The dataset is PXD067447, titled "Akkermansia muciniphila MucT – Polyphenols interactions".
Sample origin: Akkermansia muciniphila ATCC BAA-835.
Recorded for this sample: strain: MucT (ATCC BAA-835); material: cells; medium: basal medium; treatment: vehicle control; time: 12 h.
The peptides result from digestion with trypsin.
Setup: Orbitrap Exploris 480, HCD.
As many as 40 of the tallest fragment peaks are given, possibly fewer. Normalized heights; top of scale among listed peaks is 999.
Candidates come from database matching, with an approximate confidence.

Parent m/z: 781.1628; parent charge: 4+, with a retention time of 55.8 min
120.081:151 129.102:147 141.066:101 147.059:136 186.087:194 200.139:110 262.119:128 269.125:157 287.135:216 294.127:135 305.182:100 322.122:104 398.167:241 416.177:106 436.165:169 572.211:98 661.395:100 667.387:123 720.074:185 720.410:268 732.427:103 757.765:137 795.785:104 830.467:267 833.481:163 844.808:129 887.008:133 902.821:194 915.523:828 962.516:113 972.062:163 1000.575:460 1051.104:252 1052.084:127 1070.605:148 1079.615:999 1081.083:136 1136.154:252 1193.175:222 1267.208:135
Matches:
  GGATEC[Propionamide]FNLGTGLGLSVREILETAEKVTGK (prob. 90%)
Error: +3.1 ppm
Share of listed intensity explained: 91%
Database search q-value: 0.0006
Order taken from the database: G1-A3, S16-L21, E25-V27, T28-K30
Identified fragments: {"120.081": "F immonium", "129.102": "y(1)-H2O", "186.087": "b(3)", "262.119": "FN internal", "269.125": "b(4)-H2O", "287.135": "b(4)", "294.127": "C[Propionamide]F-CO internal", "305.182": "y(3)", "322.122": "C[Propionamide]F internal", "398.167": "b(5)-H2O", "416.177": "b(5)", "436.165": "C[Propionamide]FN internal", "572.211": "b(6)-H2O", "661.395": "y(6)", "667.387": "y(19)+++", "720.074": "y(21)+++", "720.410": "y(21)+++ isotope", "732.427": "y(7)", "757.765": "y(22)+++", "795.785": "y(23)+++", "830.467": "y(15)++", "833.481": "y(8)", "844.808": "y(24)+++", "887.008": "y(16)++", "902.821": "y(25)+++", "915.523": "y(17)++", "962.516": "y(9)", "972.062": "y(18)++", "1000.575": "y(19)++", "1051.104": "y(20)++", "1070.605": "y(21)-H2O++", "1079.615": "y(21)++", "1136.154": "y(22)++", "1193.175": "y(23)++"}